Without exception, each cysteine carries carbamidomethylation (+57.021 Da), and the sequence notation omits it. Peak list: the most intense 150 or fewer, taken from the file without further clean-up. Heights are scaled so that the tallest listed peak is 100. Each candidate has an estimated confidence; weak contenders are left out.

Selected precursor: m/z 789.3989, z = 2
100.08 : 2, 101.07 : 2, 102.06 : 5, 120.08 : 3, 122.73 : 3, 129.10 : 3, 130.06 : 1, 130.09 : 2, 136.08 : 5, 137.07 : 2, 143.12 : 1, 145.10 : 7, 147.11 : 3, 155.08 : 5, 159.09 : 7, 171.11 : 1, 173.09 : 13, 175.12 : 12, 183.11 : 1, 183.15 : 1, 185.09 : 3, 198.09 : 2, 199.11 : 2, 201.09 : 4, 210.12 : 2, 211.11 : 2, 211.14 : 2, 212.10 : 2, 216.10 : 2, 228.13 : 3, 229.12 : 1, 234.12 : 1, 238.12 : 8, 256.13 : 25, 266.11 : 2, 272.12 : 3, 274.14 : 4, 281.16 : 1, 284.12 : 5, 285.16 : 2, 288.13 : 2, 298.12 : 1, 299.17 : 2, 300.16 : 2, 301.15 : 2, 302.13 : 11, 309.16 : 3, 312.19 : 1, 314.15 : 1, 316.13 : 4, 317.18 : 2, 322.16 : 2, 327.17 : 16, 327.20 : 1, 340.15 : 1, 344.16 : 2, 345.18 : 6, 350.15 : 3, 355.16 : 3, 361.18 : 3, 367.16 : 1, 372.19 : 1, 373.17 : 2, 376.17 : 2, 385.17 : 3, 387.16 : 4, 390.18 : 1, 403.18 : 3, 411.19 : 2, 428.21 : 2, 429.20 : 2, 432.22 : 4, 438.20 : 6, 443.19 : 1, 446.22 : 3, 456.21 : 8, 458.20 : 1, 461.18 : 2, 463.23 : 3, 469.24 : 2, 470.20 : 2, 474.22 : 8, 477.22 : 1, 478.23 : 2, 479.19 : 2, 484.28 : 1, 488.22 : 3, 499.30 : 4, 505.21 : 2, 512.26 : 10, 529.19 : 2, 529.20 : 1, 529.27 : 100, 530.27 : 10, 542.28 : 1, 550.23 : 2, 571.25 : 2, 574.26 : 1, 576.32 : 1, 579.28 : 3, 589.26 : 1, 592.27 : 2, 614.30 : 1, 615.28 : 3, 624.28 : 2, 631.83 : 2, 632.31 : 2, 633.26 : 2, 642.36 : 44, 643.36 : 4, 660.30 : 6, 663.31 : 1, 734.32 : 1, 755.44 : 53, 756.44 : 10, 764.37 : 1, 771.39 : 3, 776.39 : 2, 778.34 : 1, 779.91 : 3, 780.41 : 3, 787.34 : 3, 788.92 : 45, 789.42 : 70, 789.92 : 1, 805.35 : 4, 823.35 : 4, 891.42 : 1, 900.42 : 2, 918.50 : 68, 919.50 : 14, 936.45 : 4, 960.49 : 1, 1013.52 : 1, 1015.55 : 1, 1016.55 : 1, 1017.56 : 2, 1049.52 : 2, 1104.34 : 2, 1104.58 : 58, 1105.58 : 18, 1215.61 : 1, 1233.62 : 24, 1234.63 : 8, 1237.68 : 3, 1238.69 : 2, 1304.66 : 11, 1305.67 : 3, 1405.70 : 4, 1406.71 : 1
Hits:
1. ATTAEWYLLPAGER | high, 99%
Molecular formula: C72H108N18O22
Calculated mass: 1576.7886 Da
Precursor mass error: -3.4 ppm
Bond coverage: 11 of 13
Source protein: Zeaxanthin epoxidase, chloroplastic (AXG93_2381s1240, A0A176VND1)
Protein positions: 564-577
Taxon: Marchantia polymorpha
Precursor neutral mass: 1576.783 Da
Annotation:
* 102.06 = imm. E
* 136.08 = imm. Y
* 145.10 = a2
* 155.08 = b2-H2O
* 159.09 = imm. W
* 173.09 = b2
* 175.12 = y1
* 183.15 = internal LP-CO
* 201.09 = internal AE
* 211.14 = internal LP
* 256.13 = b3-H2O
* 274.14 = b3
* 284.12 = internal TAE-H2O
* 288.13 = internal EW-CO
* 298.12 = internal EW-H2O
* 302.13 = internal TAE
* 316.13 = internal EW
* 317.18 = a4
* 322.16 = internal WY-CO
* 327.17 = b4-H2O
* 344.16 = y3-NH3
* 345.18 = b4
* 350.15 = internal WY
* 355.16 = internal PAGE
* 361.18 = y3
* 387.16 = internal AEW
* 403.18 = internal TTAE
* 432.22 = y4
* 446.22 = a5
* 456.21 = b5-H2O
* 461.18 = internal EWY-H2O
* 463.23 = internal WYL
* 474.22 = b5
* 479.19 = internal EWY
* 488.22 = internal TAEW
* 529.27 = y5
* 530.27 = y5 isotope
* 550.23 = internal AEWY
* 576.32 = internal WYLL
* 592.27 = internal EWYL
* 632.31 = a6
* 642.36 = y6
* 660.30 = b6
* 755.44 = y7
* 756.44 = y7 isotope
* 780.41 = precursor-H2O 2+
* 805.35 = b7-H2O
* 823.35 = b7
* 918.50 = y8
* 919.50 = y8 isotope
* 936.45 = b8
* 1049.52 = b9
* 1104.58 = y9
* 1105.58 = y9 isotope
* 1215.61 = y10-H2O
* 1233.62 = y10
* 1234.63 = y10 isotope
* 1304.66 = y11
* 1305.67 = y11 isotope
* 1405.70 = y12
* 1406.71 = y12 isotope

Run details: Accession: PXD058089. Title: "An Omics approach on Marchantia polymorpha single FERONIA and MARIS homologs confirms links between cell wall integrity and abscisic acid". organism=Marchantia polymorpha. Sample conditions: run type: fraction series; material: thallus with rhizoids; pooled conditions: Tak-1, Tak-2, Mpfer-1, Mpmri-1; extract: strong cation exchange fractionation; fraction: SCX fraction 5. Protease used: trypsin. Acquired on Q Exactive Plus with HCD.